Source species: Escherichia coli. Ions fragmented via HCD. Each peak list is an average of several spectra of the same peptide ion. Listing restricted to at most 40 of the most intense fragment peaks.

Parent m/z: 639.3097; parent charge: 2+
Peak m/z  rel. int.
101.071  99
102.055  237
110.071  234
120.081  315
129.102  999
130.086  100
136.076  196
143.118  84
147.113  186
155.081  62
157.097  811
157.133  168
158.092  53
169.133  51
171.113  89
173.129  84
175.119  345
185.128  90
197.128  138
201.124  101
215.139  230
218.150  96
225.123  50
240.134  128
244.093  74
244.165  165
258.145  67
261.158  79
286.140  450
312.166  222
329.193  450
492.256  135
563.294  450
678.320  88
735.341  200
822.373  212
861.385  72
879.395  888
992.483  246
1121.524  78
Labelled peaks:
175.119  y1 +R
329.193  y3 +PG
492.256  y4 +Y
563.294  y5 +A
678.320  y6 +D
735.341  y7 +G
822.373  y8 +S
879.395  y9 +G
992.483  y10 +I
1121.524  y11 +E
157.097  b2 +GV
286.140  b3 +E
158.092  y1-NH3
312.166  y3-NH3
861.385  y9-H2O
129.102  a2
258.145  a3
143.118  internal IG-CO
155.081  internal PG
171.113  internal IG
244.093  internal GDA
102.055  imm. E
136.076  imm. Y
Best match: GVEIGSGDAYPGR
Certainty: 0.99
Modifications: none
Formula: C54H84N16O20
Bonds covered: 10 of 12
Species: Escherichia coli
Order not shown by the fragments: G1-V2, P11-G12